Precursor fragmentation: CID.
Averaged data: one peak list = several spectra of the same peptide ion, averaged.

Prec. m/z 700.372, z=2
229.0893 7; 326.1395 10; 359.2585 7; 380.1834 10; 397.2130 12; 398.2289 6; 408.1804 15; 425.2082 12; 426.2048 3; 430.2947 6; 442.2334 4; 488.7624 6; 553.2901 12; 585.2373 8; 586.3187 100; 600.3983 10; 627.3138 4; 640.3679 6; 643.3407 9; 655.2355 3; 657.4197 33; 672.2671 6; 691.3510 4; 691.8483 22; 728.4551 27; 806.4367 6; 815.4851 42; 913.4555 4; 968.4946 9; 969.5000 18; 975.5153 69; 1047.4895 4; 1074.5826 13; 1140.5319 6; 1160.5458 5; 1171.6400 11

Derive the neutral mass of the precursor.
The value is 1398.729 Da, the product of (m/z − 1.00728) and 2.

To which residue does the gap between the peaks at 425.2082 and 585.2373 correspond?
The two peaks differ by 160.0291; this matches cysteine (C) with carbamidomethylation, residue mass 160.0306.

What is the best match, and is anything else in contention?
1. GGNPVC(cam)SAGGLAVLK (confidence 99%)

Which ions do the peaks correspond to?
229.09: b3
326.14: b4
359.26: y3
397.21: a5
408.18: b5-NH3
425.21: b5
426.20: b5 M+1
430.29: y4
585.24: b6
586.32: y12²⁺
600.40: y6
643.34: y13²⁺
655.24: b7-NH3
657.42: y7
672.27: b7
691.35: precursor-H2O²⁺
691.85: precursor-NH3²⁺
728.46: y8
815.49: y9
975.52: y10
1074.58: y11
1140.53: b13
1171.64: y12

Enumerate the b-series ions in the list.
b3, b4, b5, b6, b7 and b13.

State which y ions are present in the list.
y3, y4, y6, y7, y8, y9, y10, y11, y12 and y13.

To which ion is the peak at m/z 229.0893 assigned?
The peak at m/z 229.0893 is the ion b3, which here means the first 3 residues (GGN), charge 1+.

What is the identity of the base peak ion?
mz=586.3187; ion=y12²⁺; description=the last 12 residues (PVCSAGGLAVLK), charge 2+